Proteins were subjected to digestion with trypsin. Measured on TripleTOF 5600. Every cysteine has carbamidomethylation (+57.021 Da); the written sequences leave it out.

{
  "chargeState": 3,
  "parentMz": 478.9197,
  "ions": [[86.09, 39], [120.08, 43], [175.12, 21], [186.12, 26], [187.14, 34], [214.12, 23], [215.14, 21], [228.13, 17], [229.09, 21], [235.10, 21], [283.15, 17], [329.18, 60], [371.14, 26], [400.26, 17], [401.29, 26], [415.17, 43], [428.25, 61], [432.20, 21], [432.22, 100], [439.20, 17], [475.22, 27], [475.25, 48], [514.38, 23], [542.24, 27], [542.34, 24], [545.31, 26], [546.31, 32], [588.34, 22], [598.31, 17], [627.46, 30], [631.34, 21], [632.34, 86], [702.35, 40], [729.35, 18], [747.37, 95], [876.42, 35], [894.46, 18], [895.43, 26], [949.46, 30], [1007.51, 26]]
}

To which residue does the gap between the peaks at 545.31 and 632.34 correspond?
The two peaks differ by 87.03; this matches serine (S), residue mass 87.03.

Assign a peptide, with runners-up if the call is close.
{"TLNVLFDSLQER": 0.90}

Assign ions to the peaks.
175.12 y1
432.22 y3
545.31 y4
632.34 y5
747.37 y6
1007.51 y8
215.14 b2
329.18 b3
428.25 b4
729.35 y6-H2O
876.42 y7-H2O
439.20 y7-NH3++
400.26 a4
186.12 internal NV-CO
214.12 internal NV
228.13 internal LN
475.25 internal VLFD
86.09 immonium L/I
120.08 immonium F

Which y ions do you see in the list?
y1, y3, y4, y5, y6 and y8.

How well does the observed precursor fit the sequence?
Using the theoretical m/z of 478.9244, one obtains an error of -9.9 ppm.

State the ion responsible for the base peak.
The signal at m/z 432.22 corresponds to y3, namely the last 3 residues (QER), charge 1+.

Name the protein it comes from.
Kinesin-like protein KIF20B (KIF20B, Q96Q89), residues 175 to 186.